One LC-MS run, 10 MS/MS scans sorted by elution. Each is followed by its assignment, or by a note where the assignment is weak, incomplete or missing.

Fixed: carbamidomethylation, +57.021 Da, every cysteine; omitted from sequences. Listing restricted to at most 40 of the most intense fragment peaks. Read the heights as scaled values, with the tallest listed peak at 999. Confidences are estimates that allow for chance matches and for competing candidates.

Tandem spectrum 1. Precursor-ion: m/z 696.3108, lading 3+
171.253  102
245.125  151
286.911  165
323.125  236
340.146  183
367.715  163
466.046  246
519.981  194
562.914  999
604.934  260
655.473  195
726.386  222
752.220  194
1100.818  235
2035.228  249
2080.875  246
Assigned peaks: none
Peptide: none found

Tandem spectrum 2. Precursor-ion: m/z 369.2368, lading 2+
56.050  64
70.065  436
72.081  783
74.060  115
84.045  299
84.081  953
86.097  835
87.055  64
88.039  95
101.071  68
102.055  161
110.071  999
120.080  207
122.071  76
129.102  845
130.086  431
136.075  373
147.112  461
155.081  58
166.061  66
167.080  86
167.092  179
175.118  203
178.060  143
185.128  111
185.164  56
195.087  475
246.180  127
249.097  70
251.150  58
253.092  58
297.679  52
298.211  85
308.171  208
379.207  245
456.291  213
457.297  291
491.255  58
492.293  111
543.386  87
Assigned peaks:
m/z 147.112: y1
m/z 246.180: y2
m/z 543.386: y5
m/z 195.087: b2
m/z 308.171: b3
m/z 492.293: b5
m/z 129.102: y1-18
m/z 130.086: y1-17
m/z 167.092: a2
m/z 185.128: internal-IA
m/z 298.211: internal-LIA
m/z 72.081: imm. V
m/z 84.081: imm. K-17
m/z 86.097: imm. L/I
m/z 110.071: imm. H
Peptide: HGLIAVK (prob. 45%); alternatively something unlisted (prob. 55%)

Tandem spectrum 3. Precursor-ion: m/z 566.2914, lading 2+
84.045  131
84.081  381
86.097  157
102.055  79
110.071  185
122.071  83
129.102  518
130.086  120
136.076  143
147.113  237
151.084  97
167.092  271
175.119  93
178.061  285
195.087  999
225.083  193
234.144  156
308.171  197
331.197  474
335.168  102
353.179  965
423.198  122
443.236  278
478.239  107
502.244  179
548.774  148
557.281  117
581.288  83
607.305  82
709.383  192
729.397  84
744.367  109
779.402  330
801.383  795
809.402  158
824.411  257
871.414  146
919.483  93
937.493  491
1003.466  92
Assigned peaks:
m/z 147.113: y1
m/z 234.144: y2
m/z 331.197: y3
m/z 1003.466: y9
m/z 502.244: y9^2
m/z 478.239: b4
m/z 801.383: b7
m/z 129.102: y1-18
m/z 130.086: y1-17
m/z 871.414: y8-17
m/z 557.281: precursor-18^2
m/z 84.045: imm. E-18
m/z 84.081: imm. K-17
m/z 102.055: imm. E
Peptide: KDSFEPPPSK (prob. 25%); alternatively M[Oxidation]ASLREPPSK (prob. 10%); alternatively something unlisted (prob. 65%)

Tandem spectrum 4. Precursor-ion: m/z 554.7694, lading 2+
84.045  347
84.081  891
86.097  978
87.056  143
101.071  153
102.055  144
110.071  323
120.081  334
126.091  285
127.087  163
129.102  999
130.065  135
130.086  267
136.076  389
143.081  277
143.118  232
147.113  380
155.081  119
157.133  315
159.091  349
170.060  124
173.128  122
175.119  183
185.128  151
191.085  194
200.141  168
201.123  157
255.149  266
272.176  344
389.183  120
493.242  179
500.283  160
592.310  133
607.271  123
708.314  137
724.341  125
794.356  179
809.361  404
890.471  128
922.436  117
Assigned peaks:
m/z 147.113: y1
m/z 607.271: y6
m/z 708.314: y7
m/z 809.361: y8
m/z 922.436: y9
m/z 129.102: y1-18
m/z 130.086: y1-17
m/z 272.176: a2
m/z 84.081: imm. K-17
m/z 86.097: imm. L/I
m/z 87.056: imm. N
m/z 159.091: imm. W
Peptide: WLTTSGNSDK (prob. 95%)
Mods: none | Monoisotopic mass: 1107.5197 Da | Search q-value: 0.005

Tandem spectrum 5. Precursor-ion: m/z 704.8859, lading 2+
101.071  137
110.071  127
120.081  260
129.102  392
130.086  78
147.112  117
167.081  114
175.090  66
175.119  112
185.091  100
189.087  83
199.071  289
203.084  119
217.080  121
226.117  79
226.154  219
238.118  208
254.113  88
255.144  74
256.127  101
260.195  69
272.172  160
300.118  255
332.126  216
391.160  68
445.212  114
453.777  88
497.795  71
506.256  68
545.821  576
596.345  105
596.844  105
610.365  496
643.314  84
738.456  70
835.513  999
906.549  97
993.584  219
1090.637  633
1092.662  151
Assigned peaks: none
Peptide: unidentified
Several fragments fit a peptide of similar m/z: DTTPSAPKPQIPR [z=2] - y1 175.119, b2 217.080, y2 272.172, y5 610.365, y7 835.513, y8 906.549, y9 993.584, y10 1090.637

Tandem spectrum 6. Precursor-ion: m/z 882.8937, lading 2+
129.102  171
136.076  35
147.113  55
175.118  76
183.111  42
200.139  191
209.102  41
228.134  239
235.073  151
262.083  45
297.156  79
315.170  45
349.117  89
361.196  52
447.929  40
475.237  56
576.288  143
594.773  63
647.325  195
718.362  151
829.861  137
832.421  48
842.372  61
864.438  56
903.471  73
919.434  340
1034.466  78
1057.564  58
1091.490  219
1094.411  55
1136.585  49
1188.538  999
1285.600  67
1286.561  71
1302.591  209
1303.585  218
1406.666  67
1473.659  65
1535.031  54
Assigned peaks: none
Peptide: no peptide assigned

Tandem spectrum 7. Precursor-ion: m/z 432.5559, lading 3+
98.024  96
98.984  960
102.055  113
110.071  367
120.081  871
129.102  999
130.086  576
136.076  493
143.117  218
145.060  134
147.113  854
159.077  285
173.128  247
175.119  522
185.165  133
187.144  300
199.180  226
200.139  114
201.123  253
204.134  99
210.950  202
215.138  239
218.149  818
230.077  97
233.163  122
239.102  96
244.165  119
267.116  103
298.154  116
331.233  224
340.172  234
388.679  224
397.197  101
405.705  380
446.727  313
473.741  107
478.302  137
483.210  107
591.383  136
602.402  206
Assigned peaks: none
Peptide: unassigned

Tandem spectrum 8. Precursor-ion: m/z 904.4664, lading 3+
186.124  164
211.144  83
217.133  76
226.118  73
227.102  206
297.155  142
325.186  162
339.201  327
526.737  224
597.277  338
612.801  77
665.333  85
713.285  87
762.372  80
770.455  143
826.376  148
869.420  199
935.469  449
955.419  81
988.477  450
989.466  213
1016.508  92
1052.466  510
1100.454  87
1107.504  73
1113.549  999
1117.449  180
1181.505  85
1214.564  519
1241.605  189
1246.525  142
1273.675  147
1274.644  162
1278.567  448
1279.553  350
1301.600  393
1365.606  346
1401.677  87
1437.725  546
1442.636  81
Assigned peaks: none
Peptide: no reliable match

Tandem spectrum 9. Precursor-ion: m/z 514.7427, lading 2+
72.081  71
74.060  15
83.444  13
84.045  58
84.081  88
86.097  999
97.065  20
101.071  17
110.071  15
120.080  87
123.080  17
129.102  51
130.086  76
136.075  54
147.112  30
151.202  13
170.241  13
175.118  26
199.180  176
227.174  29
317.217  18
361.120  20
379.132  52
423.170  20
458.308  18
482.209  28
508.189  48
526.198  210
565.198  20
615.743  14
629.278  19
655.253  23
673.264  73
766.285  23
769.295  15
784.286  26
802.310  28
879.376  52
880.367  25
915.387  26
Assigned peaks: none
Peptide: not identified

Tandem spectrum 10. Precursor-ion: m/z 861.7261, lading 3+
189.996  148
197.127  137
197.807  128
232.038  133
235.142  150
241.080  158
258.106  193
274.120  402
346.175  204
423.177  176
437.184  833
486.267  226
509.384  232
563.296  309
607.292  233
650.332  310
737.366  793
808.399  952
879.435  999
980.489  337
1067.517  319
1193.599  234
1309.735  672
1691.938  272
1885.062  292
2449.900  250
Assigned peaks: none
Peptide: unknown

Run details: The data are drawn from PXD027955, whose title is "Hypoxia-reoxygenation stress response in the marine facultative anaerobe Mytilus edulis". Origin (species): Mytilus edulis. Sample details: material: digestive gland mitochondria; extract: phosphoprotein enrichment; treatment: hypoxia-reoxygenation (10 min anoxia, 15 min reoxygenation). The digestion used trypsin. What were the spectra measured on? Q Exactive.